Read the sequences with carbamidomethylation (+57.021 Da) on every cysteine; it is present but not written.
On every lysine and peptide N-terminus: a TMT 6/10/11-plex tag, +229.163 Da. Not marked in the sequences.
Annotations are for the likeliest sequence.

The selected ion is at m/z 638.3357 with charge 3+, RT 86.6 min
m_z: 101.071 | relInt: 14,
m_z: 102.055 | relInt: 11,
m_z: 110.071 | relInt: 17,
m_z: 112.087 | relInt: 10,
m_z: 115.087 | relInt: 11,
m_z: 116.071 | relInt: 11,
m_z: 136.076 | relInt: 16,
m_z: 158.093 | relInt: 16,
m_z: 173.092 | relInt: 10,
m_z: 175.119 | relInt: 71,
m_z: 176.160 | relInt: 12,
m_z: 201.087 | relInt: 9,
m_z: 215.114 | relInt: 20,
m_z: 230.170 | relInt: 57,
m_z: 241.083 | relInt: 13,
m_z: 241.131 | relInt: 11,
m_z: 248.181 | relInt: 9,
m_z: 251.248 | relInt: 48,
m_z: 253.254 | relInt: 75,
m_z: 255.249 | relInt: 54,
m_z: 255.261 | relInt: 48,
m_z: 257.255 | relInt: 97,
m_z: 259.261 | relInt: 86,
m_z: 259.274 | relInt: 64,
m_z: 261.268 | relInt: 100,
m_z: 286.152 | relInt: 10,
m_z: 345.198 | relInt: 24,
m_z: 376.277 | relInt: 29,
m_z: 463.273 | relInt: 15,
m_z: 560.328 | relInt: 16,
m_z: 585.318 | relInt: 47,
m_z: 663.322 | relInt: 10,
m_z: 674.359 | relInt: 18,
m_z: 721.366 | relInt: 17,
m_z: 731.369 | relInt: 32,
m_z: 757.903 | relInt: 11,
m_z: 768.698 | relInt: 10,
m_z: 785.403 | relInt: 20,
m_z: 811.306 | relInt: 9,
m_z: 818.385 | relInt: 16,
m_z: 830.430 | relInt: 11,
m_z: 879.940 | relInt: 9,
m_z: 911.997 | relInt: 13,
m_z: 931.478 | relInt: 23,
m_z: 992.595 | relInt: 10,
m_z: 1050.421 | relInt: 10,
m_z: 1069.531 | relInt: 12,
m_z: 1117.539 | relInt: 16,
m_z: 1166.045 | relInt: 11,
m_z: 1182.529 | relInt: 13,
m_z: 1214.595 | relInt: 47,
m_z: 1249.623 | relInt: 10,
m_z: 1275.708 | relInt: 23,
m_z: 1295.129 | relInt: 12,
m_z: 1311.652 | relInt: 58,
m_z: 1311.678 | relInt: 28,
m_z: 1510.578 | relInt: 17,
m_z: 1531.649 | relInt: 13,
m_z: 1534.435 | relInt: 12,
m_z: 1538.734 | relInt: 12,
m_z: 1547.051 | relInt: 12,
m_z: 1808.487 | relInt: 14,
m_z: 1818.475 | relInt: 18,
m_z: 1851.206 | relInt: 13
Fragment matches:
ion	m/z
immonium Q	101.07
immonium E	102.06
immonium R-NH3	112.09
y1-NH3	158.09
y1	175.12
y2-NH3	215.11
cleaved tag	230.17
b1	345.20
b3-NH3	585.32
y6	731.37
y8	931.48
b8	1069.53
y10	1117.54
y11	1214.60
y12	1311.65
b10	1311.68
Likeliest peptide: DTRPPGESLEEQIGR (confident)
Calculated monoisotopic mass: 1911.9853 Da | Precursor error: -0.0 ppm | Intensity explained: 30% | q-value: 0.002 | Source protein: Niemann-Pick C1 protein (MGAL_10B056956, A0A8B6FCZ5) | Position in protein: 746-760 | Observed mass: 1911.985 Da | Residues whose order the peaks leave open: T2-R3, G6-E7, E11-G14

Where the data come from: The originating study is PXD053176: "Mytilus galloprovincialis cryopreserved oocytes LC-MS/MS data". Species sampled: Mytilus galloprovincialis. Sample conditions: material: oocytes; multiplexed conditions: seawater control, DMSO 1.5 M, ethylene glycol 1.5 M, each cryoprotectant with flash freezing or monitored slow freezing; fraction: 2. The sample was digested using trypsin. The spectra were recorded on LTQ Orbitrap Elite.